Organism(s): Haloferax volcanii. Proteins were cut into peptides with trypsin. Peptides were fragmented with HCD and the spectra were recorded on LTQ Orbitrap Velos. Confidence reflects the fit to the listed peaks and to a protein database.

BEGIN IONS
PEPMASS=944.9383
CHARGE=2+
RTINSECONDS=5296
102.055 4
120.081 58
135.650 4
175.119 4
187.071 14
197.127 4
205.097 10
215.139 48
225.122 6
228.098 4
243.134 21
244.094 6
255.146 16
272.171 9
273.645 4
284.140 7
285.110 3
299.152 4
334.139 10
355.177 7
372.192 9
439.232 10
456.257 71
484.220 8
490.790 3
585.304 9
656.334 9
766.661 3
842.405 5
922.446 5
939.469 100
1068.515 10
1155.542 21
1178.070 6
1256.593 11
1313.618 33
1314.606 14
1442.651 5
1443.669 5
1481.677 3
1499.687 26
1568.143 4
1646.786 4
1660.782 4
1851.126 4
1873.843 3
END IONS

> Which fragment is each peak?
175.12 is y1; 272.17 is y2; 456.26 is y4; 585.30 is y5; 656.33 is y6; 842.41 is y7; 939.47 is y8; 1068.52 is y9; 1155.54 is y10; 1256.59 is y11; 1313.62 is y12; 1442.65 is y13; 1499.69 is y14; 243.13 is b2; 255.15 is y2-17; 439.23 is y4-17; 922.45 is y8-17; 1481.68 is y14-18; 225.12 is b2-18; 372.19 is b3-18; 102.06 is a1; 215.14 is a2; 187.07 is internal-GE; 205.10 is internal-FG; 244.09 is internal-GEG; 284.14 is internal-PW; 334.14 is internal-FGE; 355.18 is internal-PWA; 484.22 is internal-EPWA; 120.08 is immonium F

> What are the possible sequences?
ELFGEGTSEPWAEPSPR, 99%